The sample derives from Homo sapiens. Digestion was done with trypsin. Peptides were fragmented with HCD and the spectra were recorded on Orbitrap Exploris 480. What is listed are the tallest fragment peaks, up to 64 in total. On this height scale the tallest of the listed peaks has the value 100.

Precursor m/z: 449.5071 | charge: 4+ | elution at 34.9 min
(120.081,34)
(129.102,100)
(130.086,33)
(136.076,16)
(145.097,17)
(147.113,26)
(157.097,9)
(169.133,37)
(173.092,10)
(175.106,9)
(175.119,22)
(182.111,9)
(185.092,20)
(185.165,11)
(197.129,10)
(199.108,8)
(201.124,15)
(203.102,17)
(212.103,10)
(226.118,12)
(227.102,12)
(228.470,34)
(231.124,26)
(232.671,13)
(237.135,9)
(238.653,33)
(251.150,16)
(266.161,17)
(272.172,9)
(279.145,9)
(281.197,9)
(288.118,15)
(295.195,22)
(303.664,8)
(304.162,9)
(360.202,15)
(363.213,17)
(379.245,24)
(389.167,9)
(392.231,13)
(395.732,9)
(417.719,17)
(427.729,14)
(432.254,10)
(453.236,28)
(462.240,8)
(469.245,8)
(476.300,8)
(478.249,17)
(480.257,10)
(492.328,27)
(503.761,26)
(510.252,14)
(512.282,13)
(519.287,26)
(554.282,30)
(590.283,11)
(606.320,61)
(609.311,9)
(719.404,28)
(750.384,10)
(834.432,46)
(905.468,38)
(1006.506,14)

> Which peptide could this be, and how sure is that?
KHLLPVTTADLSSKER
Certainty: 99%

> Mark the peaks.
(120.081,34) ?
(129.102,100) ?
(130.086,33) ?
(136.076,16) ?
(145.097,17) ?
(147.113,26) ?
(157.097,9) ?
(169.133,37) ?
(173.092,10) ?
(175.106,9) ?
(175.119,22) y1
(182.111,9) ?
(185.092,20) ?
(185.165,11) ?
(197.129,10) ?
(199.108,8) ?
(201.124,15) ?
(203.102,17) ?
(212.103,10) ?
(226.118,12) ?
(227.102,12) ?
(228.470,34) ?
(231.124,26) ?
(232.671,13) ?
(237.135,9) ?
(238.653,33) ?
(251.150,16) ?
(266.161,17) b2
(272.172,9) ?
(279.145,9) ?
(281.197,9) ?
(288.118,15) int TAD
(295.195,22) b5²⁺
(303.664,8) y5²⁺
(304.162,9) y2
(360.202,15) y6²⁺
(363.213,17) ?
(379.245,24) b3
(389.167,9) int TTAD
(392.231,13) ?
(395.732,9) ?
(417.719,17) y7²⁺
(427.729,14) ?
(432.254,10) y3
(453.236,28) y8²⁺
(462.240,8) ?
(469.245,8) ?
(476.300,8) ?
(478.249,17) ?
(480.257,10) ?
(492.328,27) b4
(503.761,26) y9²⁺
(510.252,14) ?
(512.282,13) ?
(519.287,26) y4
(554.282,30) y10²⁺
(590.283,11) ?
(606.320,61) y5
(609.311,9) ?
(719.404,28) y6
(750.384,10) ?
(834.432,46) y7
(905.468,38) y8
(1006.506,14) y9